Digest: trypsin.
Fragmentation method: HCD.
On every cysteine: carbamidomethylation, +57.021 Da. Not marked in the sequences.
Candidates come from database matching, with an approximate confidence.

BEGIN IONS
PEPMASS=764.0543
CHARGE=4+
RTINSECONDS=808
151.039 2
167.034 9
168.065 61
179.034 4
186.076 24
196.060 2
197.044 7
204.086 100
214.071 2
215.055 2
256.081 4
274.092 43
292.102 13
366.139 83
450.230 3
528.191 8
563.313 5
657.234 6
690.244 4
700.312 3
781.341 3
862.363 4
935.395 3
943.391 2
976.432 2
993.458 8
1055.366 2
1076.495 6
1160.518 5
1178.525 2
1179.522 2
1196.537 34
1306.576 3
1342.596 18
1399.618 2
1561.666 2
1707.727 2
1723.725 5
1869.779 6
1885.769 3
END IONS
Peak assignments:
y4	450.230
y5 +I	563.313
HexNAc-2H2O	168.065
HexNAc-H2O	186.076
HexNAc	204.086
NeuAc-H2O	274.092
NeuAc	292.102
HexHexNAc	366.139
Hex2HexNAc	528.191
HexHexNAcNeuAc	657.234
Y2^2	700.312
Y3^2	781.341
Y4^2	862.363
Y5^2	943.391
Y0	993.458
Y1	1196.537
Y1+Fuc	1342.596
Y2	1399.618
Y3	1561.666
Y4	1723.725
Y5	1885.769
Possible identities:
- N[Glycan:HexNAc4Hex5Fuc1NeuAc1]NSDISSTR, probability 90%
Formula: C116H193N19O75 | Mass error: +0.3 ppm | Intensity explained: 86% | Bonds covered: 2 of 8 | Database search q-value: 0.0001 | Observed mass: 3052.188 Da